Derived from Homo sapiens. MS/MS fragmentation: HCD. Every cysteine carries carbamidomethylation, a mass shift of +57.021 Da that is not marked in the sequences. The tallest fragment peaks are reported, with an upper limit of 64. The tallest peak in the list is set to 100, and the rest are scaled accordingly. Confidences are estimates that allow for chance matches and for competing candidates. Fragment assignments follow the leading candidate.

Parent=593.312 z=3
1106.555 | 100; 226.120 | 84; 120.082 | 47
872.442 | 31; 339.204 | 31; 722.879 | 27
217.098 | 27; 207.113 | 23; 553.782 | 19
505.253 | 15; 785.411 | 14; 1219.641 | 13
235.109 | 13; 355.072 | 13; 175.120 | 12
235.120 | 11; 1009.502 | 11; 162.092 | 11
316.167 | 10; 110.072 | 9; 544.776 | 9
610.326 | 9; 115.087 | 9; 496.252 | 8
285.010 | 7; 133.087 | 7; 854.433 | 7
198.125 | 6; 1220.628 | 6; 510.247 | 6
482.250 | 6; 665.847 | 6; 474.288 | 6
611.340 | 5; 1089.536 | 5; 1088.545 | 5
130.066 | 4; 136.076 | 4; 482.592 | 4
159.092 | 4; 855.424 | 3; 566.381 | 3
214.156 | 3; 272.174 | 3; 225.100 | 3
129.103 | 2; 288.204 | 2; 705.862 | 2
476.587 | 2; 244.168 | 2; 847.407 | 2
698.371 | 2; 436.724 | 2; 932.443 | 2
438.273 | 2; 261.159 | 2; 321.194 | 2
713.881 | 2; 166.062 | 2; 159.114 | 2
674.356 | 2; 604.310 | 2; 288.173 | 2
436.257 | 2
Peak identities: immonium H at 110.072 | immonium F at 120.082 | immonium W at 159.092 | y1 at 175.120 | internal-PQ-CO at 198.125 | a2 at 207.113 | b2-H2O at 217.098 | internal-HS at 225.100 | internal-PQ at 226.120 | b2 at 235.109 | internal-PH at 235.120 | y2 at 288.204 | b3-H2O at 316.167 | internal-PQL at 339.204 | internal-PQLP at 436.257 | y7^2+ at 436.724 | internal-VPQL at 438.273 | y3 at 474.288 | y8-H2O^2+ at 496.252 | y8^2+ at 505.253 | y9-H2O^2+ at 544.776 | y9^2+ at 553.782 | y10^2+ at 610.326 | y4 at 611.340 | y11-NH3^2+ at 665.847 | y11^2+ at 674.356 | y5 at 698.371 | y12-H2O^2+ at 713.881 | y12^2+ at 722.879 | y6 at 785.411 | y7-H2O at 854.433 | y7-NH3 at 855.424 | y7 at 872.442 | y8 at 1009.502 | y9-H2O at 1088.545 | y9-NH3 at 1089.536 | y9 at 1106.555 | y10 at 1219.641
Match: FSVPQLPHSSSHWLR [near certain]
PTMs: none
Molecular formula: C82H120N24O21
Matched intensity: 85%
Backbone bonds with an ion: 13 of 14
Protein: Melanocyte protein PMEL (PMEL, P40967)
Organism: Homo sapiens
Order not fixed by the main ion series: F1-S2